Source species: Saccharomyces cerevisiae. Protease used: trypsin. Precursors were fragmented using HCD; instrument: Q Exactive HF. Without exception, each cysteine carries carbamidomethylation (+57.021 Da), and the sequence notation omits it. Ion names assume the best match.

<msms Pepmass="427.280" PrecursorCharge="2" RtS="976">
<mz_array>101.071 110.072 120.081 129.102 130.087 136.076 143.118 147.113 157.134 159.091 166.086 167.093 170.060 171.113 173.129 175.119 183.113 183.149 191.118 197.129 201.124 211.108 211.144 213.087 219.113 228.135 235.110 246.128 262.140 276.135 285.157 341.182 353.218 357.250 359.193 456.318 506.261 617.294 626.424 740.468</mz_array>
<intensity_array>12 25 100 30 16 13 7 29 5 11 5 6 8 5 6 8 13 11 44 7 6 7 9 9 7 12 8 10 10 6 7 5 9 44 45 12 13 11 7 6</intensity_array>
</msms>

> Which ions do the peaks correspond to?
147.113 = y(1) +K, 357.250 = y(3) +PI, 456.318 = y(4) +V, 626.424 = y(6) +AV, 740.468 = y(7) +N, 228.135 = b(2) +LN, 129.102 = y(1)-H2O, 130.087 = y(1)-NH3, 211.108 = b(2)-NH3, 285.157 = int NAV

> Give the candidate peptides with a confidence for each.
LNAVVPIK
Chance of being right: 0.90
Could also be: LNGLPIVK (0.05)
Another sequence also explains some of the peaks.

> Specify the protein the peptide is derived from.
60S ribosomal export protein NMD3 (NMD3, P38861), residues 214 to 221.

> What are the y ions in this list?
y1, y3, y4, y6 and y7.

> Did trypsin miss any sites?
None.